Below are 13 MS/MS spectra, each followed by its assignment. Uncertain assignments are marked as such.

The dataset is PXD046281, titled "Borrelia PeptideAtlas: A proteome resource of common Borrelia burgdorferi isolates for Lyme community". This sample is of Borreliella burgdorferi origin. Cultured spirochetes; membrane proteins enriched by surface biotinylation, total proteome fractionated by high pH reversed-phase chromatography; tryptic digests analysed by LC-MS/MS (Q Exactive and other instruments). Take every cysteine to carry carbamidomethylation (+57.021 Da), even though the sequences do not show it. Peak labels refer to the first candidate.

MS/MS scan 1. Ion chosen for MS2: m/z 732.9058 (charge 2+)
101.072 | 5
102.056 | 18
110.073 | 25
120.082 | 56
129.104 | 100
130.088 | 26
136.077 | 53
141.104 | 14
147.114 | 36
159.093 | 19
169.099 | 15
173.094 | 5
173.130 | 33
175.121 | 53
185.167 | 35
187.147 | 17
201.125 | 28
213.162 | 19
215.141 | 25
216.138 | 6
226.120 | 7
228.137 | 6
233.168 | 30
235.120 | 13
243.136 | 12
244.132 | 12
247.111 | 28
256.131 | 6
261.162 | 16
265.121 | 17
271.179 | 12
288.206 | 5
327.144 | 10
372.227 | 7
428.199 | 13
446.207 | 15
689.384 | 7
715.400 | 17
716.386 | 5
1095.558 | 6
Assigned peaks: no ion series assigned
Sequence: no peptide assigned

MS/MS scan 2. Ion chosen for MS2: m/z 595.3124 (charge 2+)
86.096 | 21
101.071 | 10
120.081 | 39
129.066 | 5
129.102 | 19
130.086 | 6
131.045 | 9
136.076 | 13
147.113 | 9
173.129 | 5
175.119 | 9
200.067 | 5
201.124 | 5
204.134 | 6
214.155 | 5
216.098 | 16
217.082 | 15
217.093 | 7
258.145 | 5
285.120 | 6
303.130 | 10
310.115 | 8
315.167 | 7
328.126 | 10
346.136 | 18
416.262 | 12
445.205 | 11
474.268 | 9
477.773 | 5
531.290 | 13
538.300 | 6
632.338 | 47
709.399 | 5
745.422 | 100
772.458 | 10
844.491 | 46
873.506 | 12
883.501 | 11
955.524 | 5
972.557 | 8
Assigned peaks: 175.119 y1 +R | 416.262 y3 +QI | 531.290 y4 +D | 632.338 y5 +T | 745.422 y6 +L | 844.491 y7 +V | 972.557 y8 +Q | 217.082 b2 +(ac)-SS | 955.524 y8-NH3 | 477.773 y8-H2O^2+ | 216.098 internal SQ | 315.167 internal SQV | 86.096 immonium L/I | 101.071 immonium Q
Sequence: (ac)-SSQVLTDQIR at M+1
Confidence in the match: 45%
Other contenders: (ac)-SSQ(deam)VLTDQIR (45%)

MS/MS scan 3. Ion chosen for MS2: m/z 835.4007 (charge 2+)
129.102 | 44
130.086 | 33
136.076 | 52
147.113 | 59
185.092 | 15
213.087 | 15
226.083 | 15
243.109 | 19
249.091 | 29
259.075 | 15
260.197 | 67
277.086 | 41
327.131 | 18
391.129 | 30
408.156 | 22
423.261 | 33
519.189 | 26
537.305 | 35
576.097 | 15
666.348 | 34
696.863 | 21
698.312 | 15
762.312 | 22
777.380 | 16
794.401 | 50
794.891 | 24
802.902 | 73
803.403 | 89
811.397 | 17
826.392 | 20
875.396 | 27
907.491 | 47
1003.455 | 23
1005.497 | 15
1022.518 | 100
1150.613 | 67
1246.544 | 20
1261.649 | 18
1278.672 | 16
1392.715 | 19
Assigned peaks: 147.113 y1 +K | 260.197 y2 +L | 423.261 y3 +Y | 537.305 y4 +N | 666.348 y5 +E | 794.401 y6 +Q | 907.491 y7 +L | 1022.518 y8 +D | 1150.613 y9 +K | 1278.672 y10 +Q | 1392.715 y11 +N | 696.863 y11^2+ | 277.086 b2 +M(ox)E | 391.129 b3 +N | 519.189 b4 +Q | 762.312 b6 +KD | 875.396 b7 +L | 1003.455 b8 +Q | 1246.544 b10 +EN | 129.102 y1-H2O | 130.086 y1-NH3 | 777.380 y6-NH3 | 1005.497 y8-NH3 | 1261.649 y10-NH3 | 213.087 b2-CH4SO | 259.075 b2-H2O | 327.131 b3-CH4SO | 698.312 b6-CH4SO | 811.397 b7-CH4SO | 249.091 a2 | 802.902 p-CH4SO^2+ | 826.392 p-NH3^2+ | 243.109 internal NQ | 136.076 immonium Y | 803.403 p-CH4SO^2+ 13C
Sequence: M(ox)ENQKDLQENYLK at M+1
Confidence in the match: 99%
Modifications: oxidation on M1

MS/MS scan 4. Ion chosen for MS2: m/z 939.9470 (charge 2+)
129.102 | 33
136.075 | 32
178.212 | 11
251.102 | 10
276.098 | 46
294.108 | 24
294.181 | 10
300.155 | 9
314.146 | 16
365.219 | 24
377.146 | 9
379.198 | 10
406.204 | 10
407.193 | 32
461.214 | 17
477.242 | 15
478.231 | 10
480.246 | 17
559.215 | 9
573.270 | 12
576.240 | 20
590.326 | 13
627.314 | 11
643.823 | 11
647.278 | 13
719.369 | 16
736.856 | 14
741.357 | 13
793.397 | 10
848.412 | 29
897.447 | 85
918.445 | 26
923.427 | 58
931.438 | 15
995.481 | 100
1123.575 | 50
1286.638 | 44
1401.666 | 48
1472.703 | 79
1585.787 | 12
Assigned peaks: 590.326 y6 | 719.369 y7 +E | 848.412 y8 +E | 995.481 y9 +F | 1123.575 y10 +K | 1286.638 y11 +Y | 643.823 y11^2+ | 1585.787 y14 +IAD | 793.397 y14^2+ | 1401.666 b11 | 1472.703 b12 +A | 736.856 b12^2+ | 300.155 internal IAD | 407.193 internal DYK | 478.231 internal ADYK | 136.075 immonium Y
Sequence: (ac)-SYIADYKFEELAGSSR at M+1
Confidence in the match: 99%
Modifications: acetylation on the N-terminus

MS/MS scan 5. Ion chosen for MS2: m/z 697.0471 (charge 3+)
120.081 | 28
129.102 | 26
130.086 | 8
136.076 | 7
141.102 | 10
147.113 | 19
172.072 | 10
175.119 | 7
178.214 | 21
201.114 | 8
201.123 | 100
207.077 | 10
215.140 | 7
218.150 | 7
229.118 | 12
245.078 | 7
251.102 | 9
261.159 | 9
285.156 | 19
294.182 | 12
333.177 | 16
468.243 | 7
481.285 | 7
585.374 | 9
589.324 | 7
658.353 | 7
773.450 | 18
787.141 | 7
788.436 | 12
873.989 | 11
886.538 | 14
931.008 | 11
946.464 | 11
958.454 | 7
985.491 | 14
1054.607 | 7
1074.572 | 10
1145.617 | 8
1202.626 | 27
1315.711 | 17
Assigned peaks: 147.113 y1 +K | 218.150 y2 +A | 589.324 y5 +EEI | 946.464 y8 +EID | 1074.572 y9 +K | 1145.617 y10 +A | 1202.626 y11 +G | 1315.711 y12 +I | 658.353 y12^2+ | 788.436 y14^2+ +FI | 229.118 b2 +DI | 129.102 y1-H2O | 130.086 y1-NH3 | 201.123 a2 | 172.072 internal NG | 245.078 internal DE | 261.159 internal LF | 285.156 internal ING | 120.081 immonium F
Sequence: DINGLFIIGAKEIDEEIAK at M+1
Confidence in the match: 85%
Modifications: none

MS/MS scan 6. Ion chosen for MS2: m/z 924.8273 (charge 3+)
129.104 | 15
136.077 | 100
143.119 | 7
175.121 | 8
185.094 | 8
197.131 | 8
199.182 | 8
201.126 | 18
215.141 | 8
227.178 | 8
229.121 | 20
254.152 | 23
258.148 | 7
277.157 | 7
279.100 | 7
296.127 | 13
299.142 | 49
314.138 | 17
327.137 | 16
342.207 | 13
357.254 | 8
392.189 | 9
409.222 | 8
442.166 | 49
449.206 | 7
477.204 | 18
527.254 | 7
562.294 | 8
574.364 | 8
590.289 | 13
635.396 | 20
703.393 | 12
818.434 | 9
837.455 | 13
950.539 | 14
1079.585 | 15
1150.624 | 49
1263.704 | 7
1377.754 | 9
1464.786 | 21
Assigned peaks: no ion series assigned
Sequence: unassigned

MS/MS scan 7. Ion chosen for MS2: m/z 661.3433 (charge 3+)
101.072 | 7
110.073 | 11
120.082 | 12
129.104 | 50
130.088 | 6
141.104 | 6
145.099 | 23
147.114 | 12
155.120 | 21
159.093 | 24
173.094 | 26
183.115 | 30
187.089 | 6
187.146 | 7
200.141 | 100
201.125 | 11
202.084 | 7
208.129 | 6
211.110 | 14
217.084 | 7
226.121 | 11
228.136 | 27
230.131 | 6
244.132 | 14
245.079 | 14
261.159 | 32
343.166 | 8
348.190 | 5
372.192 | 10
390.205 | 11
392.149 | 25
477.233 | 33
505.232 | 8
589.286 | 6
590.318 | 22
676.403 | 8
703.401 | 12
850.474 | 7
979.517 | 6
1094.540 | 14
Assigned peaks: no ion series assigned
Sequence: no reliable match

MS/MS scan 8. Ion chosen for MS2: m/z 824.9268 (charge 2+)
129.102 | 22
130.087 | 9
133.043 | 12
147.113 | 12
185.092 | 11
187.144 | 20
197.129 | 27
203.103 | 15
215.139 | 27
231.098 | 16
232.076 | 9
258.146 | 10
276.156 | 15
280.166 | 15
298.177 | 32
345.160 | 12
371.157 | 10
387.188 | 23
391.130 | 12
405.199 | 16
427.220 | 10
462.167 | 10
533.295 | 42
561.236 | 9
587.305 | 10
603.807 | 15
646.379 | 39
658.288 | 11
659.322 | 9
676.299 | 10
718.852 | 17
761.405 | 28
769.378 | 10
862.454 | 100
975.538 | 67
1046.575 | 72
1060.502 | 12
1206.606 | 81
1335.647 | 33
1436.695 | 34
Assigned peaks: no ion series assigned
Sequence: unassigned

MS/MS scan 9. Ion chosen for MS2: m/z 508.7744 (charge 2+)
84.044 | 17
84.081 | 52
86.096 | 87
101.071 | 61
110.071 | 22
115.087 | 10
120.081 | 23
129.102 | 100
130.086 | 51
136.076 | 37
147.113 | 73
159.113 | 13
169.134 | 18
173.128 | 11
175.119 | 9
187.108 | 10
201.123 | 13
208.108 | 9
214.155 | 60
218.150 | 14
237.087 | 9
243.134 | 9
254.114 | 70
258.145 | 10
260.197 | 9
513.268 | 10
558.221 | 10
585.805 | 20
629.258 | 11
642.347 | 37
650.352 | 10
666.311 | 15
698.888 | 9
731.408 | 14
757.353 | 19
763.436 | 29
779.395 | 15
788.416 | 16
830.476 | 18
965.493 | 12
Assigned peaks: no ion series assigned
Sequence: no peptide assigned

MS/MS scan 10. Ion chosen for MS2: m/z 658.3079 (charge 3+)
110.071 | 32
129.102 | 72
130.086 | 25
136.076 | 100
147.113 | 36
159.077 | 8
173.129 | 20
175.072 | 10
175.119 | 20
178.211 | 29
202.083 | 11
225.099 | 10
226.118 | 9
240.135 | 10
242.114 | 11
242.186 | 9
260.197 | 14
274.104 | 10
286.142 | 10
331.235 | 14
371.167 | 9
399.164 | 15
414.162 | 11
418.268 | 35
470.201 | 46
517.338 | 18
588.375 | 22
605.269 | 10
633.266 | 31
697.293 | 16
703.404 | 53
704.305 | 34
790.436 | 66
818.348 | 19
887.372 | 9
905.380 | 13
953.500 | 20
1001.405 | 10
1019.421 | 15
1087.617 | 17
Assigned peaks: 147.113 y1 +K | 260.197 y2 +L | 331.235 y3 +A | 418.268 y4 +S | 517.338 y5 +V | 588.375 y6 +A | 703.404 y7 +D | 790.436 y8 +S | 953.500 y9 +Y | 175.072 b2 +SS | 399.164 b4 +SH | 470.201 b5 +A | 633.266 b6 +Y | 704.305 b7 +A | 818.348 b8 +N | 905.380 b9 +S | 1019.421 b10 +N | 129.102 y1-H2O | 130.086 y1-NH3 | 242.186 y2-H2O | 887.372 b9-H2O | 1001.405 b10-H2O | 371.167 a4 | 605.269 a6 | 159.077 internal SA | 202.083 internal NS | 225.099 internal SH | 274.104 internal SDA | 286.142 internal DAV | 110.071 immonium H | 136.076 immonium Y
Sequence: SSSHAYANSNYSDAVSALK at M+1
Confidence in the match: 90%
Modifications: none

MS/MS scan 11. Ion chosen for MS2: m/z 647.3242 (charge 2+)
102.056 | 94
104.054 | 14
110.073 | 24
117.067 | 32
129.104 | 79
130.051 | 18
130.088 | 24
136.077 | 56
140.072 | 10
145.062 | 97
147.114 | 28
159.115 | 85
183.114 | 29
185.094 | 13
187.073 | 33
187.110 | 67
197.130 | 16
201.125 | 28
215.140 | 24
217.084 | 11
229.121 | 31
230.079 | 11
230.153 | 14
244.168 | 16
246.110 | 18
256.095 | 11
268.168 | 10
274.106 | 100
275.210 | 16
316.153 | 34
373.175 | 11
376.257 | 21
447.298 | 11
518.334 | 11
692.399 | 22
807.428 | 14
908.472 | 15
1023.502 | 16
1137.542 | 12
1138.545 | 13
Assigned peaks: 147.114 y1 +K | 275.210 y2 +K | 376.257 y3 +T | 447.298 y4 +A | 518.334 y5 +A | 692.399 y7 +SS | 807.428 y8 +D | 908.472 y9 +T | 1023.502 y10 +D | 1137.542 y11 +N | 129.104 y1-H2O | 130.088 y1-NH3 | 1138.545 y11 13C
Sequence: (ac)-LNDTDSSAATKK at M+1
Confidence in the match: 85%
Other contenders: (ac)-LN(deam)DTDSSAATKK (10%)
Modifications: acetylation on the N-terminus

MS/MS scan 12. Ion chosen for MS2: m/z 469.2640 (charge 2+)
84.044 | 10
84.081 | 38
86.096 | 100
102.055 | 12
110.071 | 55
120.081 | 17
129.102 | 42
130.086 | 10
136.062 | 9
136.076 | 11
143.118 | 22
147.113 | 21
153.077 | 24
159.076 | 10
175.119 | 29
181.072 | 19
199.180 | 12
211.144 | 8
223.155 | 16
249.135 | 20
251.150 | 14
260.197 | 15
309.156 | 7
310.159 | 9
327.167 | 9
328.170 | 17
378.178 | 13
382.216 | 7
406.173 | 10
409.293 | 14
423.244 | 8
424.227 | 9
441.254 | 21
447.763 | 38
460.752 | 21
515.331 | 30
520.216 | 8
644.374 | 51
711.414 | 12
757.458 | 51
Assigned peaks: 175.119 y1 +R | 515.331 y4 +NLI | 644.374 y5 +E | 757.458 y6 +L | 84.044 immonium E-H2O | 86.096 immonium L/I | 102.055 immonium E | 110.071 immonium H
Sequence: (ac)-HLENLIR at M+1
Confidence in the match: 90%
Modifications: acetylation on the N-terminus

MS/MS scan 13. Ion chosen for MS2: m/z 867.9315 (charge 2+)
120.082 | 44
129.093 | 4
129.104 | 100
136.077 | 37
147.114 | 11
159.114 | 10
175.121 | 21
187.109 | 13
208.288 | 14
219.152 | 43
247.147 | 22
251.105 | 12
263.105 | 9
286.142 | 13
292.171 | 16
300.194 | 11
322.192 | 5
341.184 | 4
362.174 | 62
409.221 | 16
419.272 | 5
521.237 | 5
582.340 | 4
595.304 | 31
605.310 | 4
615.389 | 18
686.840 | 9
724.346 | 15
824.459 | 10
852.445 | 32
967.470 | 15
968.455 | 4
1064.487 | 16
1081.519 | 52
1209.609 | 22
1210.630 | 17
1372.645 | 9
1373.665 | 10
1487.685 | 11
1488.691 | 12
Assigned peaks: 175.121 y1 +R | 322.192 y2 +F | 409.221 y3 +S | 595.304 y4 +W | 724.346 y5 +E | 852.445 y6 +K | 967.470 y7 +N(deam) | 1081.519 y8 +N | 1209.609 y9 +K | 605.310 y9^2+ | 686.840 y10^2+ +Y | 1487.685 y11 +D | 247.147 b2 +VF | 362.174 b3 +D | 1064.487 y8-NH3 | 219.152 a2 | 263.105 internal FD | 292.171 internal YK | 521.237 internal DYKN | 120.082 immonium F | 136.077 immonium Y | 1210.630 y9 13C | 1488.691 y11 13C
Sequence: VFDYKNN(deam)KEWSFR at M+1
Confidence in the match: 98%
Modifications: deamidation on N7